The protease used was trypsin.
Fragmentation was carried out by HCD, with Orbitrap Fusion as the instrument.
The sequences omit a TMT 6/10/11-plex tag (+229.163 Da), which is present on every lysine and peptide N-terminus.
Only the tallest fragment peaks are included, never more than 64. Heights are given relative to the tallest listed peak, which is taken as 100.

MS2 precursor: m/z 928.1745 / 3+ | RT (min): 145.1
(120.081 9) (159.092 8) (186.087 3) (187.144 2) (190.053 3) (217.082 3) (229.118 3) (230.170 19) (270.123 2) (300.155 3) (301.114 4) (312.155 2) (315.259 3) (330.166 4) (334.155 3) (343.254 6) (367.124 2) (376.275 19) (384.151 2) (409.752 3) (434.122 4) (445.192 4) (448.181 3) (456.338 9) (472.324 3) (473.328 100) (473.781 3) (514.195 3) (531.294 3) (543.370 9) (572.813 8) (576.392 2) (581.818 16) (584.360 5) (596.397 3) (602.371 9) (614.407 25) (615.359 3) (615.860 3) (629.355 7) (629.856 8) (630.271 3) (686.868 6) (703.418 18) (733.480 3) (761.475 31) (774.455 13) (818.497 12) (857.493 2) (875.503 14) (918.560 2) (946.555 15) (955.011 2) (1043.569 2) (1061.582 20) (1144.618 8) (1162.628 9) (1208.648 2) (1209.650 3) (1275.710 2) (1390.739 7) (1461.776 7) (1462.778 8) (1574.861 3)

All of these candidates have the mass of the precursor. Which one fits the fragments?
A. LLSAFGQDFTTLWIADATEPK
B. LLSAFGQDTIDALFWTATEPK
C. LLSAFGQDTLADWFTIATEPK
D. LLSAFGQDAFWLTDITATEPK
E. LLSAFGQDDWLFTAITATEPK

The peptide is LLSAFGQDTIDALFWTATEPK (B). Totals of matched b and y ions: 15 for A, 21 for B, 16 for C, 14 for D and 14 for E.

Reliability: high, 99%
Peaks accounted for:
120.081 → imm. F
159.092 → imm. W
186.087 → internal GQ
217.082 → internal DT
229.118 → internal ID
230.170 → intact tag
300.155 → internal IDA
301.114 → internal GQD
312.155 → internal DTI-18
315.259 → a1
330.166 → internal DTI
334.155 → internal FW
343.254 → b1
376.275 → y1
445.192 → internal DTID
448.181 → internal FGQD
456.338 → b2
473.328 → y2
531.294 → y7(2+)
543.370 → b3
584.360 → y3-18
596.397 → b4-18
602.371 → y3
614.407 → b4
703.418 → y4
733.480 → a5
761.475 → b5
774.455 → y5
818.497 → b6
857.493 → y6-18
875.503 → y6
918.560 → a7
946.555 → b7
1043.569 → b8-18
1061.582 → b8
1144.618 → b9-18
1162.628 → b9
1208.648 → y8
1209.650 → y8 13C
1275.710 → b10
1390.739 → b11
1461.776 → b12
1462.778 → b12 13C
1574.861 → b13